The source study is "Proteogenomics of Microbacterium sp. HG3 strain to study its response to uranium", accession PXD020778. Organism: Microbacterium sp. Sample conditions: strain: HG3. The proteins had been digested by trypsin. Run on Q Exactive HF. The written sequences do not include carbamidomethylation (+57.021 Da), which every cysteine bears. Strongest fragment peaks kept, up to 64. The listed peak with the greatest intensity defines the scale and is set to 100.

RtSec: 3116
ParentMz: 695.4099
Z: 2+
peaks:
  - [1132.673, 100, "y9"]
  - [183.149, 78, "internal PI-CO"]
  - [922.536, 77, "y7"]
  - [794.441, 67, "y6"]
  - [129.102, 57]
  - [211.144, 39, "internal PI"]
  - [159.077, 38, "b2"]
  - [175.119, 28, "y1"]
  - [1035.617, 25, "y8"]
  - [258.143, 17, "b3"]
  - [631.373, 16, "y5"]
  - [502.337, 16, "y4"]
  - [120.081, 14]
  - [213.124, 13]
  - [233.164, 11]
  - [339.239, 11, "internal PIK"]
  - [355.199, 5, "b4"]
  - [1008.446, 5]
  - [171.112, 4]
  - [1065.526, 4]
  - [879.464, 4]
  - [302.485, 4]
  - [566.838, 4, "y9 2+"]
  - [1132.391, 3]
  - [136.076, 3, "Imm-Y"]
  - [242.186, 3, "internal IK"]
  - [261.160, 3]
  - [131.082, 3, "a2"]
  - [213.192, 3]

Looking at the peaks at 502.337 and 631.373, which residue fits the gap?
The residue matching the gap of 129.036 is glutamate (E), residue mass 129.043.

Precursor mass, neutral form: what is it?
1388.805 Da, calculated as (m/z − 1.00728) × 2.

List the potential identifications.
TGVPIKYETILR
Probability correct: 99%

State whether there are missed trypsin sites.
The chain stayed uncut after K6, which makes 1.

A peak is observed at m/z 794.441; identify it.
m/z 794.441 is labelled y6, which refers to the last 6 residues (YETILR), charge 1+.

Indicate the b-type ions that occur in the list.
b2, b3 and b4.